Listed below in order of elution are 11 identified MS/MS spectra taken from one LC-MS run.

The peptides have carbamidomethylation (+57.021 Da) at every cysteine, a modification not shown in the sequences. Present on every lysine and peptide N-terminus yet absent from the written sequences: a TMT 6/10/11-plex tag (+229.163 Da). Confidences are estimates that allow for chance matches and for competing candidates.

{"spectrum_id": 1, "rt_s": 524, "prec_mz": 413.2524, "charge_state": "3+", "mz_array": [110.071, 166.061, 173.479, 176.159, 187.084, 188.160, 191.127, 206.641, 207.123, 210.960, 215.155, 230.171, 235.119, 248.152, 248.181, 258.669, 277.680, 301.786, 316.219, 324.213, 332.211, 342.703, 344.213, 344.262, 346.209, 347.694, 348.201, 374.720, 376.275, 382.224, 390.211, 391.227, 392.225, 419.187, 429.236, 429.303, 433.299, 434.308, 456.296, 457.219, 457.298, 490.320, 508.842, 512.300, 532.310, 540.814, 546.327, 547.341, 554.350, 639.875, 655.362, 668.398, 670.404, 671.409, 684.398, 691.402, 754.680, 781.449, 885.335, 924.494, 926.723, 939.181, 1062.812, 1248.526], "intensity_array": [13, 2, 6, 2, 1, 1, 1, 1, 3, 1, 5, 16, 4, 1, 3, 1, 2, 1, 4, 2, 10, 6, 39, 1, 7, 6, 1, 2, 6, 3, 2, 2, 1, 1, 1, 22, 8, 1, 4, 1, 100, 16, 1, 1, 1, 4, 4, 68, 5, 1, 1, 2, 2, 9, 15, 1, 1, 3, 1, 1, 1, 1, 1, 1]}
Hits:
* NIPHGGGK (confidence 0.99)
Chemical formula: C49[13C]8H94N14[15N]2O14 | Monoisotopic mass: 1236.7344 Da | Intensity explained: 78% | Residues whose order the peaks leave open: none
Matched peaks: 376.275 y1, 433.299 y2, 490.320 y3, 547.341 y4, 684.398 y5, 342.703 y5^2, 781.449 y6, 391.227 y6^2, 344.213 b1, 457.298 b2, 554.350 b3, 691.402 b4, 346.209 b4^2, 374.720 b5^2, 316.219 a1, 429.303 a2, 207.123 internal-PH-28, 235.119 internal-PH, 348.201 internal-IPH, 110.071 Imm-H, 230.171 cleaved tag

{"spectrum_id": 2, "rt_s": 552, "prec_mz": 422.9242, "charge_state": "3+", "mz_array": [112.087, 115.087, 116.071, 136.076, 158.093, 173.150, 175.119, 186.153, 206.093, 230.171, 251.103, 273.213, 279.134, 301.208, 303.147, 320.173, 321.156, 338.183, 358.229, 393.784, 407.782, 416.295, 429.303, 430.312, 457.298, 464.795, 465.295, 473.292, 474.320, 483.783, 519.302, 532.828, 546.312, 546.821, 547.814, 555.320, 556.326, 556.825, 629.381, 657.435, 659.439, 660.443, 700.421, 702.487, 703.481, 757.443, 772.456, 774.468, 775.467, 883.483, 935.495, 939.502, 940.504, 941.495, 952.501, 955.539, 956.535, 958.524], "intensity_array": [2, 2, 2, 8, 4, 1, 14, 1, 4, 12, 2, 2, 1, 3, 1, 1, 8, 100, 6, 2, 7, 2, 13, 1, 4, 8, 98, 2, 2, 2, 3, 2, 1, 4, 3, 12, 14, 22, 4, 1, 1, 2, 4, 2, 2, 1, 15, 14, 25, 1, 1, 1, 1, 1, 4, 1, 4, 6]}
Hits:
* AGVKDYR (confidence 0.99)
Chemical formula: C51[13C]8H97N13[15N]2O15 | Monoisotopic mass: 1265.7498 Da | Intensity explained: 62% | Residues whose order the peaks leave open: none
Matched peaks: 175.119 y1, 338.183 y2, 483.783 y6^2, 301.208 b1, 358.229 b2, 457.298 b3, 407.782 b4^2, 465.295 b5^2, 158.093 y1-17, 320.173 y2-18, 321.156 y2-17, 273.213 a1, 429.303 a3, 473.292 internal-KD, 629.381 internal-GVKD, 112.087 Imm-R-17, 136.076 Imm-Y, 230.171 cleaved tag

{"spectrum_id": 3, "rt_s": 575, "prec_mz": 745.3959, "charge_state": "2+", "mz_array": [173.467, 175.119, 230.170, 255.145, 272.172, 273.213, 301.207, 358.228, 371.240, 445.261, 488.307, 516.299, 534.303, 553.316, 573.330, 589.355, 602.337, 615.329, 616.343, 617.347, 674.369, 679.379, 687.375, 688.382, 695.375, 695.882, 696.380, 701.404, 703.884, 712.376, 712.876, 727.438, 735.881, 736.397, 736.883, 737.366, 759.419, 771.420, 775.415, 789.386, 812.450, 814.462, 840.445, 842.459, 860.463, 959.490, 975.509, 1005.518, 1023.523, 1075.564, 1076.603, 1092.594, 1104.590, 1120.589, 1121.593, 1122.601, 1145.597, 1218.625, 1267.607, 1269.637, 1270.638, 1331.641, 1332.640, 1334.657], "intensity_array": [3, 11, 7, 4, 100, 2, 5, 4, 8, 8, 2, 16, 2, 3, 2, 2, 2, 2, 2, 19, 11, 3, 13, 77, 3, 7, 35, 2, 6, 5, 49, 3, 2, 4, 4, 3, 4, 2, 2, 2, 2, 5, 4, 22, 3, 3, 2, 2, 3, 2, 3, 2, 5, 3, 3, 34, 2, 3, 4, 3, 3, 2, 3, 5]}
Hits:
* DSVAVGGATSSGPR (confidence 0.90)
Chemical formula: C58[13C]4H105N18[15N]O23 | Monoisotopic mass: 1488.7735 Da | Intensity explained: 26% | Residues whose order the peaks leave open: S2-V3, G6-G12
Matched peaks: 175.119 y1, 272.172 y2, 789.386 y9, 959.490 y11, 1145.597 y13, 602.337 b4, 701.404 b5, 1218.625 b12, 255.145 y2-17, 736.397 parent-18^2, 736.883 parent-17^2, 230.170 cleaved tag

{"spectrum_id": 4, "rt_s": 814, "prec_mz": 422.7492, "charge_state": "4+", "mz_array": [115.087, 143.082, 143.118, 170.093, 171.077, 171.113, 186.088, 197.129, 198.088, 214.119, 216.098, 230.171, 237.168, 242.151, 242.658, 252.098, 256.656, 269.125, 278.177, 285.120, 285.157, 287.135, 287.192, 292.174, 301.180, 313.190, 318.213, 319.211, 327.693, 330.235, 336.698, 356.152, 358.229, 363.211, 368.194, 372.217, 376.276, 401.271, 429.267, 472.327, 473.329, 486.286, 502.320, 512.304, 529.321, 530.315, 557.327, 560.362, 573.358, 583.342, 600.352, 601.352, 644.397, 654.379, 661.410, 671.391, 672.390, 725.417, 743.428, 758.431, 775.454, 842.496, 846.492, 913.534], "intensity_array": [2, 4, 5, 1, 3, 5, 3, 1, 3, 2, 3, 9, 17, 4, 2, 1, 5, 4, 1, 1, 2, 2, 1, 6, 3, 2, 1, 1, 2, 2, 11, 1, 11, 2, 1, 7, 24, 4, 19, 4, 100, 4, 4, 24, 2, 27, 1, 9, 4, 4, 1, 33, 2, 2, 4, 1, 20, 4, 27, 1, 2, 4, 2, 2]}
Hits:
* GAATAAAVANTSPK (confidence 0.99)
Chemical formula: C67[13C]8H128N18[15N]2O23 | Monoisotopic mass: 1686.9670 Da | Intensity explained: 86% | Residues whose order the peaks leave open: none
Matched peaks: 376.276 y1, 473.329 y2, 237.168 y2^2, 560.362 y3, 661.410 y4, 775.454 y5, 846.492 y6, 287.192 b1, 358.229 b2, 429.267 b3, 530.315 b4, 601.352 b5, 672.390 b6, 743.428 b7, 842.496 b8, 913.534 b9, 758.431 y5-17, 512.304 b4-18, 583.342 b5-18, 654.379 b6-18, 725.417 b7-18, 330.235 a2, 401.271 a3, 502.320 a4, 573.358 a5, 644.397 a6, 115.087 internal-AA-28, 143.082 internal-AA, 143.118 internal-AV-28, 171.113 internal-AV, 186.088 internal-AN, 198.088 internal-NT-18, 214.119 internal-AAA, 216.098 internal-NT, 242.151 internal-AAV, 269.125 internal-ANT-18, 285.157 internal-VAN, 287.135 internal-ANT, 313.190 internal-AAAV, 230.171 cleaved tag

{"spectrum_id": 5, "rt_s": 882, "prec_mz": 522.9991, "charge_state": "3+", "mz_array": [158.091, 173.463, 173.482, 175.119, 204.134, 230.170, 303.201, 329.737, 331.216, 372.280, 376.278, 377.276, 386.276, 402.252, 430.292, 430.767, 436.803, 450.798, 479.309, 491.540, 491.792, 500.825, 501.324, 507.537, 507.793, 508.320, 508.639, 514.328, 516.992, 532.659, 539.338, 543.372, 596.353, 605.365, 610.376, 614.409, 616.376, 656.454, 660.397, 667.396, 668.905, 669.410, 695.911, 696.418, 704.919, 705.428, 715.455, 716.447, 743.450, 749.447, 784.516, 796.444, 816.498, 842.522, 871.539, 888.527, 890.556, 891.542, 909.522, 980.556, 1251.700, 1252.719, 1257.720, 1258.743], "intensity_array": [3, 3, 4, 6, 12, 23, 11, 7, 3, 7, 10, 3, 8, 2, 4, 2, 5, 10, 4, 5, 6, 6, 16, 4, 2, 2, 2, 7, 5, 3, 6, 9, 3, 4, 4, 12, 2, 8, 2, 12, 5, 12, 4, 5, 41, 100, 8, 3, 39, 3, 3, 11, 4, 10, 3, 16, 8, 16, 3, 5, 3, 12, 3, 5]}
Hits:
* KAIEGAYK (confidence 0.99)
Chemical formula: C64[13C]12H126N13[15N]3O18 | Monoisotopic mass: 1565.9750 Da | Intensity explained: 20% | Residues whose order the peaks leave open: none
Matched peaks: 376.278 y1, 539.338 y2, 610.376 y3, 667.396 y4, 796.444 y5, 909.522 y6, 980.556 y7, 329.737 b2^2, 386.276 b3^2, 450.798 b4^2, 479.309 b5^2, 596.353 b7^2, 377.276 b3-18^2, 516.992 parent-18^3, 230.170 cleaved tag

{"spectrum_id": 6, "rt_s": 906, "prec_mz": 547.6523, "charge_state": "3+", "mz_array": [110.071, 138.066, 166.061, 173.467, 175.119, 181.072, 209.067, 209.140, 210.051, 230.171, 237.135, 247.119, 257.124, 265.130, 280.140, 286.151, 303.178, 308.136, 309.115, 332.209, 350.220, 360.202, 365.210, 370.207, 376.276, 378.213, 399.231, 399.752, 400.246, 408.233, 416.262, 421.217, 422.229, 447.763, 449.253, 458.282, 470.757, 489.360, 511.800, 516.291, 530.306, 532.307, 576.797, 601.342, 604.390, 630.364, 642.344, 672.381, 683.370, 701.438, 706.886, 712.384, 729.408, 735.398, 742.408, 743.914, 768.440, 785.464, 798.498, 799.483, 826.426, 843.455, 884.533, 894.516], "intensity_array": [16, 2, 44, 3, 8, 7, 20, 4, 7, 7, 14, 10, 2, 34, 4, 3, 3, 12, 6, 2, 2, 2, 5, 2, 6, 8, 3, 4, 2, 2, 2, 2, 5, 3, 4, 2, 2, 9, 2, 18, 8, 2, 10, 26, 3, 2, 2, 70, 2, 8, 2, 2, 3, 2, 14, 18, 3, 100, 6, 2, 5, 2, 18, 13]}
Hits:
* IDRDNPPDLK (confidence 0.90)
Chemical formula: C66[13C]8H123N17[15N]2O22 | Monoisotopic mass: 1639.9299 Da | Intensity explained: 15% | Residues whose order the peaks leave open: I1-D2, R3-D4
Matched peaks: 376.276 y1, 489.360 y2, 604.390 y3, 701.438 y4, 798.498 y5, 399.752 y5^2, 458.282 b2, 729.408 b4, 365.210 b4^2, 843.455 b5, 422.229 b5^2, 470.757 b6^2, 576.797 b8^2, 894.516 y6-18, 447.763 y6-18^2, 712.384 b4-17, 826.426 b5-17, 230.171 cleaved tag

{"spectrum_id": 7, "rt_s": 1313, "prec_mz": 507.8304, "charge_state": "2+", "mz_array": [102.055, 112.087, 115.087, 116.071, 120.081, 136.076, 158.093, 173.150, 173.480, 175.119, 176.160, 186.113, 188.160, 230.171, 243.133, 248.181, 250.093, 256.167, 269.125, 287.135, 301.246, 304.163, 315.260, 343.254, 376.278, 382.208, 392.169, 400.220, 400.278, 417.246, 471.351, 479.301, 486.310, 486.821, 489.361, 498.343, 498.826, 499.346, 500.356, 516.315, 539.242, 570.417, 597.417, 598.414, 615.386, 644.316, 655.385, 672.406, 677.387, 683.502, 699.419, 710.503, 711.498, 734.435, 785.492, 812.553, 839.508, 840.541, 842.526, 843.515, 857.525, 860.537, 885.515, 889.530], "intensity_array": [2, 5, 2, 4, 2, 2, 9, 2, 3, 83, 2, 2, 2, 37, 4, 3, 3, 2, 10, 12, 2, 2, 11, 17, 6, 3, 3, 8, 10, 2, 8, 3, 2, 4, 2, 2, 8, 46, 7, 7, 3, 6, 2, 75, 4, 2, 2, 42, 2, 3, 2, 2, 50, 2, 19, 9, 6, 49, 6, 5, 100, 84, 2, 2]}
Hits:
* LGVVLER (confidence 0.99)
Chemical formula: C43[13C]4H84N11[15N]O12 | Monoisotopic mass: 1013.6436 Da | Intensity explained: 61% | Residues whose order the peaks leave open: none
Matched peaks: 175.119 y1, 304.163 y2, 417.246 y3, 516.315 y4, 615.386 y5, 672.406 y6, 343.254 b1, 400.278 b2, 499.346 b3, 598.414 b4, 711.498 b5, 840.541 b6, 158.093 y1-17, 287.135 y2-17, 400.220 y3-17, 655.385 y6-17, 315.260 a1, 471.351 a3, 570.417 a4, 683.502 a5, 498.826 parent-18^2, 243.133 internal-LE, 256.167 internal-GVV, 102.055 Imm-E, 112.087 Imm-R-17, 230.171 cleaved tag

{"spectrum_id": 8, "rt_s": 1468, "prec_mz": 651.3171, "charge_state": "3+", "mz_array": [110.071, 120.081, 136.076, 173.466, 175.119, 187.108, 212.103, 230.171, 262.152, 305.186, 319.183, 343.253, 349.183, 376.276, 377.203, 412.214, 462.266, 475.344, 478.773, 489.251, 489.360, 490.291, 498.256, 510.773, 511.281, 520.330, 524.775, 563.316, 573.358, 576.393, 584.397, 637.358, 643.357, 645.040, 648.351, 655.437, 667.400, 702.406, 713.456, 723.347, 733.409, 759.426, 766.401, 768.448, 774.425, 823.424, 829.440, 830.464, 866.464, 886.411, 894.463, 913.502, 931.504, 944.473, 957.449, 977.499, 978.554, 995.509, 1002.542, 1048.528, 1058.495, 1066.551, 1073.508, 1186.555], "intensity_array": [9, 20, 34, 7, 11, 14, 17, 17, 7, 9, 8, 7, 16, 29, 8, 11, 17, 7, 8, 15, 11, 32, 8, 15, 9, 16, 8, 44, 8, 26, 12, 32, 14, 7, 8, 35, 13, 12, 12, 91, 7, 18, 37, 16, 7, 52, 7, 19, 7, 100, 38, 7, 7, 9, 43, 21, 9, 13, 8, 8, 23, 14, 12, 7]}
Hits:
* M(ox)IFEGATAYCTLSSR (confidence 0.90)
Chemical formula: C81[13C]4H135N20[15N]O27S2 | Monoisotopic mass: 1950.9382 Da | Intensity explained: 65% | Residues whose order the peaks leave open: none
Matched peaks: 175.119 y1, 262.152 y2, 349.183 y3, 462.266 y4, 563.316 y5, 723.347 y6, 886.411 y7, 957.449 y8, 1058.495 y9, 1186.555 y11, 377.203 b1, 490.291 b2, 637.358 b3, 766.401 b4, 823.424 b5, 894.463 b6, 995.509 b7, 1066.551 b8, 573.358 b3-64, 702.406 b4-64, 759.426 b5-64, 830.464 b6-64, 931.504 b7-64, 977.499 b7-18, 1002.542 b8-64, 1048.528 b8-18, 866.464 a6, 120.081 Imm-F, 136.076 Imm-Y, 230.171 cleaved tag

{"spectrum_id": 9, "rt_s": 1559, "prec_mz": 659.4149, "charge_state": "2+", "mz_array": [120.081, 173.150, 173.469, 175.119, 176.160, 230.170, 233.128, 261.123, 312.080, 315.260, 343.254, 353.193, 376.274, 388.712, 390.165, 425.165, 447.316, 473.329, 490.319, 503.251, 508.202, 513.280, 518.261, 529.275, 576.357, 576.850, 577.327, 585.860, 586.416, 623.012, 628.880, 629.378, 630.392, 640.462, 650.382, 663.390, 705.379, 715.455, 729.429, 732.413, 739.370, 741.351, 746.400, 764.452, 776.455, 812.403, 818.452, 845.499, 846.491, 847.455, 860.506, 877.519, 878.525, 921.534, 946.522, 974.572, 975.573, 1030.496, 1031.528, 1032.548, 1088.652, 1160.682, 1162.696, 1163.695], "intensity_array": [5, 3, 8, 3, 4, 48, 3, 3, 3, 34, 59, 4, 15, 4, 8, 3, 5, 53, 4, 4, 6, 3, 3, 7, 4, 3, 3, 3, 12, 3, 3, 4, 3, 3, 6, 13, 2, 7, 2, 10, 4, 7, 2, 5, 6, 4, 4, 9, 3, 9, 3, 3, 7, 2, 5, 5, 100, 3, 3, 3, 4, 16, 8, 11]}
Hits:
* IPYELPK (confidence 0.99)
Chemical formula: C58[13C]8H106N10[15N]2O15 | Monoisotopic mass: 1316.8110 Da | Intensity explained: 62% | Residues whose order the peaks leave open: none
Matched peaks: 376.274 y1, 473.329 y2, 586.416 y3, 715.455 y4, 878.525 y5, 975.573 y6, 343.254 b1, 732.413 b4, 845.499 b5, 860.506 y5-18, 315.260 a1, 233.128 internal-PY-28, 261.123 internal-PY, 390.165 internal-PYE, 503.251 internal-PYEL, 230.170 cleaved tag

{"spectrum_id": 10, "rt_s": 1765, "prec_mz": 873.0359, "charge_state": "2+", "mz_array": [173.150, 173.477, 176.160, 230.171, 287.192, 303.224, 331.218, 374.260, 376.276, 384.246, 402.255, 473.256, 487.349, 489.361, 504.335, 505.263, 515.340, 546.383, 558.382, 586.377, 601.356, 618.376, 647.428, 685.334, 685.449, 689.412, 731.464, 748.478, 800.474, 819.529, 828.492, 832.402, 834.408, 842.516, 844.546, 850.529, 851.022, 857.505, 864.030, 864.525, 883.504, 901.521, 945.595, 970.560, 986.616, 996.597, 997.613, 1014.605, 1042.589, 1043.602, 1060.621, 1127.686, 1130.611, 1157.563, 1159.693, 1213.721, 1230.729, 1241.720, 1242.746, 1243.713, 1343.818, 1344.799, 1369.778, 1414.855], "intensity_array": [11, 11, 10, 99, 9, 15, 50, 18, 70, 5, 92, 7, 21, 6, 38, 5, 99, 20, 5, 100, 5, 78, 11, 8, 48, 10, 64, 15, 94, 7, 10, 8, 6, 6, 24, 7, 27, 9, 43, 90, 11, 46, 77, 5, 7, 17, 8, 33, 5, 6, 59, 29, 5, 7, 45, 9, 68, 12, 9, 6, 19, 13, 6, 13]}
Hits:
* TAIAVDTILNQK (confidence 0.99)
Chemical formula: C72[13C]8H139N17[15N]2O23 | Monoisotopic mass: 1744.0500 Da | Intensity explained: 84% | Residues whose order the peaks leave open: none
Matched peaks: 376.276 y1, 504.335 y2, 618.376 y3, 731.464 y4, 844.546 y5, 945.595 y6, 1060.621 y7, 1159.693 y8, 1230.729 y9, 1343.818 y10, 1414.855 y11, 331.218 b1, 402.255 b2, 515.340 b3, 586.377 b4, 685.449 b5, 800.474 b6, 901.521 b7, 1014.605 b8, 1127.686 b9, 601.356 y3-17, 1043.602 y7-17, 384.246 b2-18, 883.504 b7-18, 996.597 b8-18, 303.224 a1, 374.260 a2, 487.349 a3, 558.382 a4, 986.616 a8, 864.030 parent-18^2, 864.525 parent-17^2, 230.171 cleaved tag

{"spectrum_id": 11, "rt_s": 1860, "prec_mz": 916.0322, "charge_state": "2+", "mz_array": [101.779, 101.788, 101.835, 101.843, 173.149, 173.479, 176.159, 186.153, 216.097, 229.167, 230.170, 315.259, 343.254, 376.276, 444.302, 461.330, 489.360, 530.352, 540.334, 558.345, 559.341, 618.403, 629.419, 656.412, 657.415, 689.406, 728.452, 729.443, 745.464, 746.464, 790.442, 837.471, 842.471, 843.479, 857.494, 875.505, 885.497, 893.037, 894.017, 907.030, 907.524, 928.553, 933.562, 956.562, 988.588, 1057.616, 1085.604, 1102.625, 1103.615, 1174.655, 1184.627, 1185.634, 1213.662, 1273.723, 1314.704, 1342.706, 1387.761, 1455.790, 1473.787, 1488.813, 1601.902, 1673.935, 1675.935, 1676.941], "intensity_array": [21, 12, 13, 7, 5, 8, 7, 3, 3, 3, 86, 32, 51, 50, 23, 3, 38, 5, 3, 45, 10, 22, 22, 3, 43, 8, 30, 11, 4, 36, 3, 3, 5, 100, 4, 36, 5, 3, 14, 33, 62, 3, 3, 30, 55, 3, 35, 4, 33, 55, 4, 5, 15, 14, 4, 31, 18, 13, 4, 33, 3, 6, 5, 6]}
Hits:
* ITNVADIEQELK (confidence 0.99)
Chemical formula: C75[13C]8H141N17[15N]2O26 | Monoisotopic mass: 1830.0504 Da | Intensity explained: 85% | Residues whose order the peaks leave open: none
Matched peaks: 376.276 y1, 489.360 y2, 618.403 y3, 746.464 y4, 875.505 y5, 988.588 y6, 1103.615 y7, 1174.655 y8, 1273.723 y9, 1387.761 y10, 1488.813 y11, 343.254 b1, 444.302 b2, 558.345 b3, 657.415 b4, 728.452 b5, 843.479 b6, 956.562 b7, 1085.604 b8, 1213.662 b9, 1342.706 b10, 1455.790 b11, 857.494 y5-18, 540.334 b3-18, 315.259 a1, 530.352 a3, 629.419 a4, 1057.616 a8, 1314.704 a10, 907.030 parent-18^2, 907.524 parent-17^2, 216.097 internal-TN, 230.170 cleaved tag

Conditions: The origin of the sample is Chlamydomonas reinhardtii. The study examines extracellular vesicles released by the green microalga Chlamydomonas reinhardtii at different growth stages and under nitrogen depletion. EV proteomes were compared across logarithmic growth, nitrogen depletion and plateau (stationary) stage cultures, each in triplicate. Sample details: material: extracellular vesicles from culture medium. Digestion enzyme: trypsin. Acquisition details: instrument Orbitrap Fusion, fragmentation HCD.